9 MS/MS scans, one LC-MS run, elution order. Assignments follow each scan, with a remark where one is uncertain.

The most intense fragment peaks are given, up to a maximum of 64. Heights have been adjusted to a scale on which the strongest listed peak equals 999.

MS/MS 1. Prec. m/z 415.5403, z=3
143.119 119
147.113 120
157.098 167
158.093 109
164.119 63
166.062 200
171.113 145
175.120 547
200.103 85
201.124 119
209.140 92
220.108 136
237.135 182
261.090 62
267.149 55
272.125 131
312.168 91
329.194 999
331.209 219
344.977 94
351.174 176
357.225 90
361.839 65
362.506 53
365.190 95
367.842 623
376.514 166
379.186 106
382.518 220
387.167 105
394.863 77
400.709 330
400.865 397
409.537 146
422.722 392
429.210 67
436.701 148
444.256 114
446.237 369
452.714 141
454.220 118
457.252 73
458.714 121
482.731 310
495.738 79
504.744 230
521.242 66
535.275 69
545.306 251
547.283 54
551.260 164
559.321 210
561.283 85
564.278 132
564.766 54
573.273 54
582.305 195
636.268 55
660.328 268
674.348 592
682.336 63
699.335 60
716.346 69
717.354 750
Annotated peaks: 158.09 -> y_1-NH3, 175.12 -> y_1, 209.14 -> a_2, 237.14 -> b_2, 312.17 -> y_3-NH3, 329.19 -> y_3, 382.52 -> y_10+++, 409.54 -> parent-H2O+++, 454.22 -> y_8++, 458.71 -> b_8++, 495.74 -> y_9-H2O++, 504.74 -> y_9++, 564.77 -> y_10-NH3++, 573.27 -> y_10++
Possible peptides:
#1 VHTVVINDPGR with a calcium ion in place of two protons (+37.947 Da) (unlocalised) (prob. 90%)
Precursor neutral mass: 1243.599 Da

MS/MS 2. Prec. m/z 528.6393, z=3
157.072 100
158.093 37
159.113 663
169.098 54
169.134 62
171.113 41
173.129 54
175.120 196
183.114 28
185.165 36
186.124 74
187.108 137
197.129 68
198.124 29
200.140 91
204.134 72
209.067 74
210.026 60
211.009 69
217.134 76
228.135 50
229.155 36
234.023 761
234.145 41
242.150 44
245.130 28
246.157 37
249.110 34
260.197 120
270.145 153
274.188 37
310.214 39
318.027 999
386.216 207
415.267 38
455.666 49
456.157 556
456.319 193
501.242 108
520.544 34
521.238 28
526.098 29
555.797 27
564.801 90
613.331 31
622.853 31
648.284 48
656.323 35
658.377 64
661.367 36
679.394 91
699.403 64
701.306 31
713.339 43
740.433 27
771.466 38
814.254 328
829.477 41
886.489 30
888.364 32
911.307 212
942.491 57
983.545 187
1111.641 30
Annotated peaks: 159.11 -> a_2, 169.10 -> b_2-H2O, 187.11 -> b_2, 228.14 -> b_4-H2O++, 260.20 -> y_2, 270.15 -> b_3-H2O, 310.21 -> int(PVL), 415.27 -> int(TK(cam)K), 456.32 -> y_4, 555.80 -> b_10-H2O++, 564.80 -> b_10++, 613.33 -> b_11++, 658.38 -> y_6, 699.40 -> y_12++, 740.43 -> y_13-NH3++, 771.47 -> y_7, 886.49 -> y_8, 983.55 -> y_9, 1111.64 -> y_10
Possible peptides:
#1 SVTK(cam)KPDLSDPVLK (prob. 65%)
#2 SVTKK(cam)PDLSDPVLK (prob. 5%)
#3 none of these (prob. 30%)
Precursor neutral mass: 1582.896 Da

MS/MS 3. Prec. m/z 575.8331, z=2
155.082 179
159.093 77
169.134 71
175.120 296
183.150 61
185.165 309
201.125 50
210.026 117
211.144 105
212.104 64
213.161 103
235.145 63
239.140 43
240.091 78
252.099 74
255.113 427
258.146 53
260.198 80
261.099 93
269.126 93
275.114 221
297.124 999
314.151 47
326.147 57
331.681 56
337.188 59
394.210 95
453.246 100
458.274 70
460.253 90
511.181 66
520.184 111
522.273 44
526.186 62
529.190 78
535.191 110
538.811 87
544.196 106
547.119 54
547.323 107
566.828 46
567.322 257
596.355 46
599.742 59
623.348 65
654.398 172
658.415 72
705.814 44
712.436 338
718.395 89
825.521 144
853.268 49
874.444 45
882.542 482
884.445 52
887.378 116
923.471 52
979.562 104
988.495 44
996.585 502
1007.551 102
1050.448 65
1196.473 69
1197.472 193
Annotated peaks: 155.08 -> b_2, 252.10 -> b_3-NH3, 260.20 -> y_2, 269.13 -> b_3, 326.15 -> b_4, 453.25 -> int(D(-h2o)LNK), 538.81 -> y_10-NH3++, 547.32 -> y_10++, 566.83 -> parent-H2O++, 567.32 -> parent-NH3++, 712.44 -> y_6, 825.52 -> y_7, 874.44 -> b_9-NH3, 882.54 -> y_8, 979.56 -> y_9-NH3, 996.59 -> y_9
Possible peptides:
#1 GPNGLD(-h2o)LNKLK (prob. 65%)
#2 none of these (prob. 35%)
Precursor neutral mass: 1149.652 Da

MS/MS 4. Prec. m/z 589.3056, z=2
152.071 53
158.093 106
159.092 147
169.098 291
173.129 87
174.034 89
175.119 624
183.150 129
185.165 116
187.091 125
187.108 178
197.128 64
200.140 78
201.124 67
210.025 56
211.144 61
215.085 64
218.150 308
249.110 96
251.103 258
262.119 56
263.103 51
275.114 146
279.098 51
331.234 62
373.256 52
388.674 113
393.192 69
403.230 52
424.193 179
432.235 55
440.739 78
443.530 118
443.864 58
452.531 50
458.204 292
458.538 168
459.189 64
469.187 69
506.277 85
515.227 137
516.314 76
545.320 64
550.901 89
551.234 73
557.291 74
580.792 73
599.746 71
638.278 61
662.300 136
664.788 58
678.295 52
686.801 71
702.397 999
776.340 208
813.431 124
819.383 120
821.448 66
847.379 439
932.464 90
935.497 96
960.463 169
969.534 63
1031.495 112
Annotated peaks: nothing assigned
Possible peptides: unknown
Precursor neutral mass: 1176.597 Da

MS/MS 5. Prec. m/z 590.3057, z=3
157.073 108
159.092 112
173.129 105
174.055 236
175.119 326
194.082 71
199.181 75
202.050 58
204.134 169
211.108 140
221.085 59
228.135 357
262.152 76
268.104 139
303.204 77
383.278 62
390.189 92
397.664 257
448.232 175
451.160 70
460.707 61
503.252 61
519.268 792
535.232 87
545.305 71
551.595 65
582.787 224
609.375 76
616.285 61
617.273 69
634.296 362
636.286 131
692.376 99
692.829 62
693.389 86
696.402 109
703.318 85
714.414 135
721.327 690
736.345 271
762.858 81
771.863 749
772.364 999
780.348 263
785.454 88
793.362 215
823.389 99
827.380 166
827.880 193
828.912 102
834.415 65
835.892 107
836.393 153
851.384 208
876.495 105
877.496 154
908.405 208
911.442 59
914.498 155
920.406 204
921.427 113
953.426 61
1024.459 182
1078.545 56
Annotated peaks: 159.09 -> imm. W, 199.18 -> a_2, 204.13 -> y_2, 303.20 -> y_3, 383.28 -> b_3, 545.31 -> y_5, 609.38 -> b_5, 636.29 -> y_10-H2O++, 692.38 -> y_6, 696.40 -> b_6, 762.86 -> y_12-H2O++, 771.86 -> y_12++, 772.36 -> y_12++ isotope
Possible peptides:
#1 ILRPESYW(diox)FNQVGK (prob. 85%)
#2 none of these (prob. 15%)
Chemical formula: C82H121N21O23
Theoretical neutral mass: 1767.8944 Da
Precursor neutral mass: 1767.895 Da

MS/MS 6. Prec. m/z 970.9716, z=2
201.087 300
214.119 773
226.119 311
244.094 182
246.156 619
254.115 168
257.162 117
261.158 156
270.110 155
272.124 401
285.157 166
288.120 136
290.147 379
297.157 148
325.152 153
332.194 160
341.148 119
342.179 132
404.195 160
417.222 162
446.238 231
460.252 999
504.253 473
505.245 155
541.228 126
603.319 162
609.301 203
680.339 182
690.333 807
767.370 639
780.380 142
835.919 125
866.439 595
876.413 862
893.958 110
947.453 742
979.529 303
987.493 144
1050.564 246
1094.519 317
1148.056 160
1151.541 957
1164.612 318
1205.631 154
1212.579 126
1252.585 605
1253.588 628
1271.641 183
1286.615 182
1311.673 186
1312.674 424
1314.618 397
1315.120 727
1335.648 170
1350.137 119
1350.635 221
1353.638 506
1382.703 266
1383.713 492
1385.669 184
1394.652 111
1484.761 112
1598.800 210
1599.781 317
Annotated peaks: 201.09 -> b_2, 214.12 -> int(AAA), 254.12 -> b_3-H2O, 261.16 -> y_2, 270.11 -> int(AN(deam)T-H2O), 272.12 -> b_3, 288.12 -> int(AN(deam)T), 325.15 -> b_4-H2O, 332.19 -> y_3, 404.20 -> int(AFNA), 446.24 -> y_4, 541.23 -> b_6-H2O, 609.30 -> y_5, 680.34 -> y_6, 767.37 -> y_7, 866.44 -> y_8, 979.53 -> y_9, 1050.56 -> y_10, 1164.61 -> y_11, 1311.67 -> y_12, 1314.62 -> b_14-H2O, 1382.70 -> y_13, 1598.80 -> y_15
Possible peptides:
#1 EAAAN(deam)TAFNAIVSAYNANK (prob. 90%)
Chemical formula: C84H129N23O30
Theoretical neutral mass: 1939.9276 Da
Precursor neutral mass: 1939.929 Da

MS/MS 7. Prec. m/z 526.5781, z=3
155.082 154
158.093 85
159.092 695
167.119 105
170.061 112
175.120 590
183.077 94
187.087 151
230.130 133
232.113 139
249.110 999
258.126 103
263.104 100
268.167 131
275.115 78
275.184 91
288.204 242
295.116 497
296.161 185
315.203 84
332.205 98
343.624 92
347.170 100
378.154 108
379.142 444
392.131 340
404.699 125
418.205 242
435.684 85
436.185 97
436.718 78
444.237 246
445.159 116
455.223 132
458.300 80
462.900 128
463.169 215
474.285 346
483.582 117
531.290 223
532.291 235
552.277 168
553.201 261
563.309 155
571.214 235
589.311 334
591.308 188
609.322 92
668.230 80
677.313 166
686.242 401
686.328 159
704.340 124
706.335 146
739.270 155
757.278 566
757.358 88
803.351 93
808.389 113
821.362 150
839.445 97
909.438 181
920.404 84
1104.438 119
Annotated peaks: 158.09 -> y_1-NH3, 159.09 -> imm. W, 175.12 -> y_1, 288.20 -> y_2, 296.16 -> b_4++, 444.24 -> b_3, 474.29 -> y_3, 563.31 -> a_4, 589.31 -> y_4, 591.31 -> b_4, 686.33 -> y_5, 706.34 -> b_5, 757.36 -> y_6, 803.35 -> b_6-H2O, 821.36 -> b_6, 1104.44 -> b_9
Possible peptides:
#1 RTWFDDAD(-h2o)DWLR (prob. 65%)
#2 RTWFDD(-h2o)ADDWLR (prob. 15%)
#3 none of these (prob. 20%)
Precursor neutral mass: 1576.712 Da

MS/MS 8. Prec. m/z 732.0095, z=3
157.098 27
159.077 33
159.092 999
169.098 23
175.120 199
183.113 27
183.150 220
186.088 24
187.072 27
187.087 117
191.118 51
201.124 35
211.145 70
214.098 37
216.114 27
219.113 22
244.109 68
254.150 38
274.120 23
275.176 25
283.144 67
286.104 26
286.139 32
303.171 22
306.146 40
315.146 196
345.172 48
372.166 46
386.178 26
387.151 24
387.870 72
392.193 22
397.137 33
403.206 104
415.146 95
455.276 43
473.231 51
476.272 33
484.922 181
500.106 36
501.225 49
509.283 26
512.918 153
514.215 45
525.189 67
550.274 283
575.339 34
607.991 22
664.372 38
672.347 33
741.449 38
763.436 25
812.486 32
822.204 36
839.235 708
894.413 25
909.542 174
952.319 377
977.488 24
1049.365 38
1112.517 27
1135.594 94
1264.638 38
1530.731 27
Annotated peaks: 159.09 -> imm. W, 175.12 -> y_1, 286.14 -> y_5-H2O++, 306.15 -> int(SAF), 315.15 -> b_3, 473.23 -> a_4, 501.23 -> b_4, 894.41 -> y_8, 1135.59 -> y_10, 1264.64 -> y_11
Possible peptides:
#1 AGWWSNGGNEKLSAFYGPD(-h2o)R (prob. 20%)
#2 AGWWSNGGNEKLS(-h2o)AFYGPDR (prob. 15%)
#3 none of these (prob. 65%)
Precursor neutral mass: 2193.007 Da

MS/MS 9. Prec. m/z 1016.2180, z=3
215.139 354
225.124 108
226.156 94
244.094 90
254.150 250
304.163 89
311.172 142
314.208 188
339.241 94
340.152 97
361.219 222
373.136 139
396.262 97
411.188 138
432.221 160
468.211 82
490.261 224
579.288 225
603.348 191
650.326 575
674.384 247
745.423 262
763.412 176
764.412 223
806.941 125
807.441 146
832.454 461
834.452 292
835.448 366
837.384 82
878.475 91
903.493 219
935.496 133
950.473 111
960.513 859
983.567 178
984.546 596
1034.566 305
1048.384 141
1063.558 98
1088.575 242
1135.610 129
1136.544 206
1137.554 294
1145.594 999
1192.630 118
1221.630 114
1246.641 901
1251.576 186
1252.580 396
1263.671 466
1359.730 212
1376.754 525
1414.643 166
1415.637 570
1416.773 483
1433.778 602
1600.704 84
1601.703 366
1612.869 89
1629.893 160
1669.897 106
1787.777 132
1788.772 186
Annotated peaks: 215.14 -> int(LT), 244.09 -> int(GDA), 254.15 -> int(GPV), 311.17 -> int(GPVG), 314.21 -> b_3, 361.22 -> y_3, 490.26 -> y_4, 603.35 -> y_5, 674.38 -> y_6, 745.42 -> y_7, 806.94 -> y_17++, 807.44 -> y_17++ isotope, 832.45 -> y_8, 835.45 -> y_18++, 878.48 -> b_9, 903.49 -> y_9, 935.50 -> b_10, 960.51 -> y_10, 1034.57 -> b_11, 1088.58 -> y_11, 1135.61 -> b_12, 1145.59 -> y_12, 1192.63 -> b_13, 1246.64 -> y_13, 1263.67 -> b_14, 1359.73 -> y_14, 1376.75 -> b_15, 1433.78 -> b_16, 1612.87 -> y_17, 1629.89 -> b_18, 1669.90 -> y_18
Possible peptides:
#1 TVLLGDAAHGVTGALGPVGLTGQGASAAIESVR as its M+1 isotope (prob. 98%)
Chemical formula: C131H221N39O44
Theoretical neutral mass: 3044.6255 Da
Precursor neutral mass: 3045.632 Da (M+1 peak)

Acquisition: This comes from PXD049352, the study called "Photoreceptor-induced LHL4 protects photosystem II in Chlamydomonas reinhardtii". The biological material was derived from Chlamydomonas reinhardtii. Cleaved with trypsin. Recorded on Orbitrap Exploris 480.